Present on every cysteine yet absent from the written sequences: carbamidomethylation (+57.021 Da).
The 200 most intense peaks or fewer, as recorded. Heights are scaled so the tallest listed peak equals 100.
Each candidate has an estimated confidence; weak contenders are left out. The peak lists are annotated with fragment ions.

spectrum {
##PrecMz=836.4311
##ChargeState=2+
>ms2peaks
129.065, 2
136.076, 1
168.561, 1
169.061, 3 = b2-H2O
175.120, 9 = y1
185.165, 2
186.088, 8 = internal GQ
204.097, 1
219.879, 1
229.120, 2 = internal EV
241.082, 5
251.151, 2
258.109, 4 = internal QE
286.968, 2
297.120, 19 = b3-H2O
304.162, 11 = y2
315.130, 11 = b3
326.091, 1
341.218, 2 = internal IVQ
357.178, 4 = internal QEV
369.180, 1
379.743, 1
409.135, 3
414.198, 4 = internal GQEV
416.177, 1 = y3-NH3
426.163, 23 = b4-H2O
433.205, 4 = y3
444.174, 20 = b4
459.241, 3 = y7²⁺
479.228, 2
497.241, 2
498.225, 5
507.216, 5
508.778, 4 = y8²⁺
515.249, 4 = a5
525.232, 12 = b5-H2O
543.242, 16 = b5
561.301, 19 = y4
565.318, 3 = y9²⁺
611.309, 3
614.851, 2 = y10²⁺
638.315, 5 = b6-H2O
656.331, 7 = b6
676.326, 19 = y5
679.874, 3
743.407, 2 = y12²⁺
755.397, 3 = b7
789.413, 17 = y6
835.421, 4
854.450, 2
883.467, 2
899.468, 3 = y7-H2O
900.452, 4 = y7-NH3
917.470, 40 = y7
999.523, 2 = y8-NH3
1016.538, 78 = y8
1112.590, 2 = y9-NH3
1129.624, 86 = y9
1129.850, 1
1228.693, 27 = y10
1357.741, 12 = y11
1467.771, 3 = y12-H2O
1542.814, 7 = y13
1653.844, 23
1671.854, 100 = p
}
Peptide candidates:
* EGQEVIVQIDKEER: 99%
Mods: none; Calculated mass: 1670.8475 Da; Error: +0.1 ppm; Matched intensity: 89%; Cleavages seen: 13 of 13; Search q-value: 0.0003; Species: Enterobacter cloacae; Precursor neutral mass: 1670.848 Da

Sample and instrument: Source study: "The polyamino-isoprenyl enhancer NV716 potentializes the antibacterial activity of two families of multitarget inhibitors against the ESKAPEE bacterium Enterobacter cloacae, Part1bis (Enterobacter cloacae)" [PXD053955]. The origin of the sample is Enterobacter cloacae. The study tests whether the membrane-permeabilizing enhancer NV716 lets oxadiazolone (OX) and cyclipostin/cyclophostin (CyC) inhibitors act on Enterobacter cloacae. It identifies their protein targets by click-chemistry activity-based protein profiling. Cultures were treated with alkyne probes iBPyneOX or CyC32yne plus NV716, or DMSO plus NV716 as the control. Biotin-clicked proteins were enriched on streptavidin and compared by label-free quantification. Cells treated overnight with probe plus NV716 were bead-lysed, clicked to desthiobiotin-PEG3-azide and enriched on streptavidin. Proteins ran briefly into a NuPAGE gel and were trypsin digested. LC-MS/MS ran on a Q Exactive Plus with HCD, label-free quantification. The digesting enzyme was trypsin. What were the spectra measured on? Q Exactive Plus. Multiply charged fragments may be listed at their singly charged m/z, since the data were charge-deconvoluted.